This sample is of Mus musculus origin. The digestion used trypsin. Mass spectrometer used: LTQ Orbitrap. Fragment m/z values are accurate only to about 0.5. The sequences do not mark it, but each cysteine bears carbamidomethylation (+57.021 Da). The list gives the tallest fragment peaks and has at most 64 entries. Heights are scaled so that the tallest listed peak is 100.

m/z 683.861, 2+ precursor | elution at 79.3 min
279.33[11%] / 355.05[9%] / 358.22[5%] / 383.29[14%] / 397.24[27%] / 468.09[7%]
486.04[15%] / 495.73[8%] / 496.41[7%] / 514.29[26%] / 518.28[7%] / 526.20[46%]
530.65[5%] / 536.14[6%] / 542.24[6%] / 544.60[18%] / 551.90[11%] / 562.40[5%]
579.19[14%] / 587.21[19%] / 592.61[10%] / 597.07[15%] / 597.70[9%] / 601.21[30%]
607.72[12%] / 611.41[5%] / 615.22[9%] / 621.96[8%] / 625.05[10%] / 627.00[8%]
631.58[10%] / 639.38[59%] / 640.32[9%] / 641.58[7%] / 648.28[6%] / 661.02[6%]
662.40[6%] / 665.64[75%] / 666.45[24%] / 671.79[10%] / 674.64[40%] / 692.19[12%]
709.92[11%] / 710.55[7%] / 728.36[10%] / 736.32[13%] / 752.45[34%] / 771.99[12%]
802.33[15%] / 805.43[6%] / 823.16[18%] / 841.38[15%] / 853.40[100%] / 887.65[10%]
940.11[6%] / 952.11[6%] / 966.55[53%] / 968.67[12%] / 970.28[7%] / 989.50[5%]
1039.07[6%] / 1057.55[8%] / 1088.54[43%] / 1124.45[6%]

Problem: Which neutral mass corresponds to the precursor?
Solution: The m/z less the proton mass (1.00728), all multiplied by 2, is 1365.707 Da.

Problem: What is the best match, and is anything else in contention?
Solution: EGDVLTLLESER[+6.0201]
Assignment confidence: 0.99

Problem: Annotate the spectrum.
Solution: {"853.40": "y7", "639.38": "y5", "966.55": "y8", "526.20": "y4", "674.64": "precursor-H2O++", "752.45": "y6", "397.24": "y3", "514.29": "b5", "841.38": "b8", "728.36": "b7", "640.32": "y5 13C", "615.22": "b6", "1057.55": "b10"}

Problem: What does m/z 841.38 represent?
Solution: m/z 841.38 is identified as b8, representing the first 8 residues (EGDVLTLL), charge 1+.

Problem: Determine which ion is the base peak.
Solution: The m/z 853.40 peak is y7, meaning the last 7 residues (TLLESER), charge 1+.